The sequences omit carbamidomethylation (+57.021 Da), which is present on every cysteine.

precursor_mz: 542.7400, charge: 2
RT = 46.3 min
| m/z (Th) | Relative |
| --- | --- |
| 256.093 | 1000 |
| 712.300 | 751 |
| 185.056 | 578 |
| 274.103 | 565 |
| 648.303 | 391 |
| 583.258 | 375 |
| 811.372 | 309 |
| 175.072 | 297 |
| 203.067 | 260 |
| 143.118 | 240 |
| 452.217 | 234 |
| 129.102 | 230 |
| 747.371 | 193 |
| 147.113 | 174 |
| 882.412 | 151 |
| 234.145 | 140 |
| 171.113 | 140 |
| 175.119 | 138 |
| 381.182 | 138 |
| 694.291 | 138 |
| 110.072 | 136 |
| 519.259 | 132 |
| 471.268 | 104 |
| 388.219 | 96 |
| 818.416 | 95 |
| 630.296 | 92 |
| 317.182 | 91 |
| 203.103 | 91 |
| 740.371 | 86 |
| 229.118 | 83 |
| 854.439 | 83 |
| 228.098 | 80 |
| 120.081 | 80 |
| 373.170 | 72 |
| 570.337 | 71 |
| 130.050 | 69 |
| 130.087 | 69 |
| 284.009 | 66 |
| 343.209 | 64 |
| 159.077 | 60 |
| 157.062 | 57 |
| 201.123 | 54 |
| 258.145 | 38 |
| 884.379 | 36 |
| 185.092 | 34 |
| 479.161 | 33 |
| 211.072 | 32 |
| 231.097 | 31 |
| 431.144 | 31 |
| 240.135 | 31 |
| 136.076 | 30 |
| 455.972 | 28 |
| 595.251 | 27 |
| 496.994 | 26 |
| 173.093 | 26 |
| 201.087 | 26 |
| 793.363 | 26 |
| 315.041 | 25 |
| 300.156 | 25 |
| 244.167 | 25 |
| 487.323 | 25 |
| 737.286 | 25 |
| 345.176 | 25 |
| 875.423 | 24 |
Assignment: DSAVEMAM(ox)SK (prob. 90%)
Elemental formula: C42H73N11O18S2; Explained intensity: 80%; Cleavages seen: 8 of 9; From protein: Nesprin-2 (SYNE2, Q8WXH0); Protein positions: 2408-2417
Matched peaks:
147.113 → y1 +K
234.145 → y2 +S
381.182 → y3 +M(ox)
452.217 → y4 +A
583.258 → y5 +M
712.300 → y6 +E
811.372 → y7 +V
882.412 → y8 +A
203.067 → b2 +DS
274.103 → b3 +A
373.170 → b4 +V
129.102 → y1-H2O
130.087 → y1-NH3
317.182 → y3-CH4SO
388.219 → y4-CH4SO
519.259 → y5-CH4SO
648.303 → y6-CH4SO
694.291 → y6-H2O
747.371 → y7-CH4SO
793.363 → y7-H2O
185.056 → b2-H2O
256.093 → b3-H2O
175.072 → a2
345.176 → a4
143.118 → int(AV-CO)
159.077 → int(SA)
171.113 → int(AV)
201.123 → int(VE-CO)
229.118 → int(VE)
240.135 → int(SAV-H2O)
258.145 → int(SAV)
300.156 → int(AVE)
479.161 → int(EMAM(ox))

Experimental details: Organism of origin: Homo sapiens. Experimental condition: strain: HEK293T; material: cells; method: Q Exactive, data-dependent MS/MS. Digested with trypsin. The method of fragmentation was HCD.